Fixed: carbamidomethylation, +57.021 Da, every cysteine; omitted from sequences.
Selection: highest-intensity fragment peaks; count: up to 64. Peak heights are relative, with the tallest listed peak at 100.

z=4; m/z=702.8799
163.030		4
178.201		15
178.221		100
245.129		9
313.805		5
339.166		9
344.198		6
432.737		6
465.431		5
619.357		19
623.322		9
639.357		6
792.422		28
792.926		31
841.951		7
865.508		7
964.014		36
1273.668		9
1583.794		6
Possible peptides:
#1 QLNVNAK[+114.0429]PFVPNVHAAEFVPSFLR | 90%
Calculated monoisotopic mass: 2807.4871 Da
Intensity explained: 50%
Bond coverage: 5 of 23
Marked peaks: y5 = 619.357; y11 = 1273.668; y14^2 = 792.422; y15^2 = 841.951; y17^2 = 964.014; b3-NH3 = 339.166; b7-H2O^2 = 432.737; internal PF = 245.129; internal PFV = 344.198; y14^2 iso1 = 792.926

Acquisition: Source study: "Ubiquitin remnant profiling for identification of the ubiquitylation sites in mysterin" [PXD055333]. Species sampled: Homo sapiens. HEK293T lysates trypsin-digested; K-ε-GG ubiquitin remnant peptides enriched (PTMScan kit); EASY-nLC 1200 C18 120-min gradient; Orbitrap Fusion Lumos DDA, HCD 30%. Sample conditions: strain: HEK293T; material: cells; extract: K-ε-GG ubiquitin remnant peptide enrichment. Proteolysis: trypsin. Setup: Orbitrap Fusion Lumos, HCD.